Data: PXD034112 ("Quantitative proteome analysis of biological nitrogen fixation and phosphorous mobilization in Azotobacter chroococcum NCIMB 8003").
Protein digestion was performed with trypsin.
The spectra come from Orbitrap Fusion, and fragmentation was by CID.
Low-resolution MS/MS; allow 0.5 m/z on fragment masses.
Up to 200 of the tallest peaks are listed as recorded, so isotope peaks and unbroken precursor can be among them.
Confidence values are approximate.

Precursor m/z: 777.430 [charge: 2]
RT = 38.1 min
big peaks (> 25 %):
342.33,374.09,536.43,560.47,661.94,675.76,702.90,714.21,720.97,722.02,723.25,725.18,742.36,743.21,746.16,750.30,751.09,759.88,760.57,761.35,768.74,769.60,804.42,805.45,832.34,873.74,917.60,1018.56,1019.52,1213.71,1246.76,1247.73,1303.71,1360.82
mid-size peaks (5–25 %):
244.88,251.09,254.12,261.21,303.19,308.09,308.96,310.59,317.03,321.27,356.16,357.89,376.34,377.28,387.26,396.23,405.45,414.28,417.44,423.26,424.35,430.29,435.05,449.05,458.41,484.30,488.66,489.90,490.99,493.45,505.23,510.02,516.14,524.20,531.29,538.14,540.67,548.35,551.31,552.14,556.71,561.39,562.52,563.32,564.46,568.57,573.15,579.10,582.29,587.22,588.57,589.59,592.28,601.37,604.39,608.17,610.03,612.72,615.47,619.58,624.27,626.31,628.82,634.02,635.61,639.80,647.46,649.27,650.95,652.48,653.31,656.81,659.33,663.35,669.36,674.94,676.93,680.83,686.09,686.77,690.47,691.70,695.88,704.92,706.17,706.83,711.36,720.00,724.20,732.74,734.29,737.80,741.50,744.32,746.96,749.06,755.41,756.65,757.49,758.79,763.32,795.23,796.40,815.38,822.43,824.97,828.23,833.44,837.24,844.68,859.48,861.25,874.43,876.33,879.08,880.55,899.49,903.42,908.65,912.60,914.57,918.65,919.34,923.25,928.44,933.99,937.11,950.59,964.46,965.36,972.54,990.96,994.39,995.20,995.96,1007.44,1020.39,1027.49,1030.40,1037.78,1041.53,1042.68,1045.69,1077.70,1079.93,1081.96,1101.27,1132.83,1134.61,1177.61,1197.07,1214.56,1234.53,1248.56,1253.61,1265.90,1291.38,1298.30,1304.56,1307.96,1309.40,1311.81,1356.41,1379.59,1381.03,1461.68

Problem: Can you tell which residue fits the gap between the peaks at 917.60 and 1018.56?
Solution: A residue mass of 101.05, that of threonine (T), matches the observed gap of 100.96.

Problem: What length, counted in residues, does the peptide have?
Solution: The peptide is 14 residues long.

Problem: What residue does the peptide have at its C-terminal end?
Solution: Arginine, i.e. R.

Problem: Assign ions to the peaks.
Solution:
- 303.19: y2 +KR
- 560.47: y5 +GTV
- 804.42: y7 +ED
- 917.60: y8 +L
- 1018.56: y9 +T
- 510.02: y9++
- 1246.76: y11 +DI
- 423.26: b4
- 536.43: b5 +I
- 750.30: b7 +TL
- 1134.61: b11-H2O
- 768.74: prec-H2O++
- 561.39: y5 13C
- 918.65: y8 13C

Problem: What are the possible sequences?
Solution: GHLDITLEDGTVKR
Assignment confidence: very high, 99%